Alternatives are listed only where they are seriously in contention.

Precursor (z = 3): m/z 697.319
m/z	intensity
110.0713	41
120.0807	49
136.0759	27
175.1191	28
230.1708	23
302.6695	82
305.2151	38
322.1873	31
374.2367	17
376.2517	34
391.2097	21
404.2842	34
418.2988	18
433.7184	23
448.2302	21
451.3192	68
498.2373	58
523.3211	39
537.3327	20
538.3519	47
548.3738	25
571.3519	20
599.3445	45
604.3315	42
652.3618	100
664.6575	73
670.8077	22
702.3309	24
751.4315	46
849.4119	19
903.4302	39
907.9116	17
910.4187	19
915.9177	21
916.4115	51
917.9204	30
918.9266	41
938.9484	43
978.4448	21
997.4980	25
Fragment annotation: 120.08 (Imm-F) | 175.12 (y1) | 302.67 (y5-98^2+) | 305.22 (cleaved tag) | 322.19 (y2) | 376.25 (b1) | 391.21 (y3-98) | 433.72 (y7-98^2+) | 498.24 (y8-98^2+) | 523.32 (b2) | 604.33 (y5-98) | 652.36 (b3) | 664.66 (precursor-98^3+) | 670.81 (y11-98^2+) | 751.43 (b4) | 997.50 (b6)
Top candidate: (+304.21)-AFEVMDEFDGRS(+79.97)FR
Certainty: confident, 99%
Competing matches: -
Modifications: a TMTpro tag on the N-terminus and phosphorylation on S12
Calculated mass: 2088.9301 Da
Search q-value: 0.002
Protein match: Tight junction protein 2 (TJP2, Q9UDY2)
Location: 139-152
Organism: Homo sapiens
Measured neutral mass: 2088.935 Da
Residues whose order the peaks leave open: M5-D6, E7-S12

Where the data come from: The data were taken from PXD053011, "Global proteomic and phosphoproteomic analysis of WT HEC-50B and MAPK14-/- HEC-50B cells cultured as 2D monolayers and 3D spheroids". Sample species: Homo sapiens. Sample conditions: strain: HEC-50B; material: cells; time: 12 days culture; extract: phosphopeptides (Fe-NTA enrichment); mixed conditions: wild type and MAPK14 knockout, 2D monolayer and 3D spheroid; fraction: 4. Protein cleavage by trypsin. Data were collected with HCD fragmentation on Orbitrap Exploris 480.